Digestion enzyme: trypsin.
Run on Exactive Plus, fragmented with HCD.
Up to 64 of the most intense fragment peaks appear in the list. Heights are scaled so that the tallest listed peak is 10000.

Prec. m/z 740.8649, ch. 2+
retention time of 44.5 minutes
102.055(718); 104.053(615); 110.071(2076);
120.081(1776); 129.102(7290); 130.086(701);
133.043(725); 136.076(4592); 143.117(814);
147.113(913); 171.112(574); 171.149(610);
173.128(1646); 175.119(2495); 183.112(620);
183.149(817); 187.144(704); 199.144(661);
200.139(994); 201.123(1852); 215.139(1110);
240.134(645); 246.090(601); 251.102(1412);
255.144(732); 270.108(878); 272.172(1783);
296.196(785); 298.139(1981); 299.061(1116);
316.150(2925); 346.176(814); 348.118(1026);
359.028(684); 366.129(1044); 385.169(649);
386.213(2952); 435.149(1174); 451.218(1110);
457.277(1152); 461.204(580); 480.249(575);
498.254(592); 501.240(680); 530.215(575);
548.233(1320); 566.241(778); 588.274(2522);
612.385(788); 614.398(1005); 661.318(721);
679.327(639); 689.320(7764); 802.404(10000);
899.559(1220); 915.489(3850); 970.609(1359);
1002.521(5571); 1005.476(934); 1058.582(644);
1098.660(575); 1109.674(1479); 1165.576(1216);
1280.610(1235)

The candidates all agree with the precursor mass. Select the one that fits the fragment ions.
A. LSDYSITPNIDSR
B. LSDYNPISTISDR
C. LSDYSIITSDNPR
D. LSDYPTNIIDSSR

It's C: LSDYSIITSDNPR.

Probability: 0.99
Fragment assignments: 136.076: imm. Y, 173.128: a2, 175.119: y1, 183.112: b2-18, 187.144: int IT-28, 201.123: b2, 215.139: int IT, 251.102: int YS, 255.144: y2-17, 272.172: y2, 298.139: b3-18, 316.150: b3, 348.118: int SDY-18, 366.129: int SDY, 386.213: y3, 461.204: b4-18, 501.240: y4, 548.233: b5-18, 566.241: b5, 588.274: y5, 661.318: b6-18, 679.327: b6, 689.320: y6, 802.404: y7, 915.489: y8, 1002.521: y9, 1165.576: y10, 1280.610: y11